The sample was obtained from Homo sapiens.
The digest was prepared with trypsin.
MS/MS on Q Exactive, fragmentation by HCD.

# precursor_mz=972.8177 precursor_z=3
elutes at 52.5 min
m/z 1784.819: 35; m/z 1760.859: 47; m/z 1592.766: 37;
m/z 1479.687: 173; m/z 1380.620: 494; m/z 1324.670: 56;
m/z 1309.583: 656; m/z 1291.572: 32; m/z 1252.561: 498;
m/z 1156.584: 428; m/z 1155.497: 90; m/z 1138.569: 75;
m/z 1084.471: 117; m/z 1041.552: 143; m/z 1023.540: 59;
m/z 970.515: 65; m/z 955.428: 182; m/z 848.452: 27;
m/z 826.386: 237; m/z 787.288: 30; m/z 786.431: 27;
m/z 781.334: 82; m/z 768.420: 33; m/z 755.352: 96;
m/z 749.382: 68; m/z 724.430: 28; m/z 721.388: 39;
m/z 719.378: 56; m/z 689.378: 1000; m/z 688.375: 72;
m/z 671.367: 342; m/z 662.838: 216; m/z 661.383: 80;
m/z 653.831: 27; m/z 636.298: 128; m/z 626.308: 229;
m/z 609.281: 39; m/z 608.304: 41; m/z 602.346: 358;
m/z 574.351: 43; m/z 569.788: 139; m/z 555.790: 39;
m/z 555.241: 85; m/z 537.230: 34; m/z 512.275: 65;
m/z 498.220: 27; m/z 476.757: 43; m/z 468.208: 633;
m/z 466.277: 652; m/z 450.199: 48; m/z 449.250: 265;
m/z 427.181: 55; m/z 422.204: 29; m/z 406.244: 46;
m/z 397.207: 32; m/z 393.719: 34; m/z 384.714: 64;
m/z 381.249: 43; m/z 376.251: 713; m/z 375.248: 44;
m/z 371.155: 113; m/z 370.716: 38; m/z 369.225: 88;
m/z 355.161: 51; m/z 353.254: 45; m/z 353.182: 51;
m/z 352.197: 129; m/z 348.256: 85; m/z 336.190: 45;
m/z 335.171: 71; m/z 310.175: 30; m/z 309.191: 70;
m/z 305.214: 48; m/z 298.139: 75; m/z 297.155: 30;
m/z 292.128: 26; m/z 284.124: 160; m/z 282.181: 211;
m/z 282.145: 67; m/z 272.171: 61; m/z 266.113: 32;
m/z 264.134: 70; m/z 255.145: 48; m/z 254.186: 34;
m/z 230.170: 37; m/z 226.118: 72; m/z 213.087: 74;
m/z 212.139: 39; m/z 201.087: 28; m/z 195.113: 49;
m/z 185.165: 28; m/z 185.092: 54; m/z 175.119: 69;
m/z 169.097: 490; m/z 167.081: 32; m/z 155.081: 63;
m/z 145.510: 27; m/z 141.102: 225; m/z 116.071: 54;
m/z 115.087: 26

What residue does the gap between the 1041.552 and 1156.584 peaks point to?
The residue mass of aspartate (D) is 115.027, which matches the gap of 115.032.

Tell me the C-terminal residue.
The residue is arginine (R).

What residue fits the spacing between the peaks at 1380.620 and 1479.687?
A residue mass of 99.068, that of valine (V), matches the observed gap of 99.067.

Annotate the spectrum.
141.10 int PA-CO, 155.08 int GP, 167.08 int SP-H2O, 169.10 int PA, 175.12 y1, 185.09 int SP, 195.11 int PP, 201.09 int AE, 213.09 int DP, 226.12 int AGP, 255.15 y2-NH3, 264.13 int SPP-H2O, 272.17 y2, 282.15 int SPP, 282.18 int PAL, 284.12 int ADP, 297.16 int AGPA, 298.14 int PAE, 305.21 whole tag, 348.26 a1, 352.20 y3-NH3, 353.18 int PPSA, 355.16 int ADPA, 369.23 y3, 371.16 int PSAD, 376.25 b1, 381.25 int PALV, 397.21 int DPAL, 427.18 int PAEE, 449.25 y4-NH3, 466.28 y4, 468.21 int PPSAD, 498.22 int PAEEA, 574.35 a3, 602.35 b3, 609.28 y5-NH3, 626.31 y5, 661.38 a4, 671.37 b4-H2O, 689.38 b4, 755.35 y6, 768.42 b5-H2O, 786.43 b5, 826.39 y7, 955.43 y8, 970.52 b7, 1023.54 b8-H2O, 1041.55 b8, 1084.47 y9, 1138.57 b9-H2O, 1156.58 b9, 1252.56 y11, 1291.57 y12-H2O, 1309.58 y12, 1324.67 b11, 1380.62 y13, 1479.69 y14, 1592.77 y15, 1760.86 y17

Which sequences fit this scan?
1) (tmtpro)-APESPPSADPALVAGPAEEAEC(cam)PPPR 0.99

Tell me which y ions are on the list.
y1, y2, y3, y4, y5, y6, y7, y8, y9, y11, y12, y13, y14, y15 and y17.

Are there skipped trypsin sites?
None were missed.

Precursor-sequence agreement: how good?
Compared with the calculated m/z (972.8171), the error amounts to +0.6 ppm.

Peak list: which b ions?
b1, b3, b4, b5, b7, b8, b9 and b11.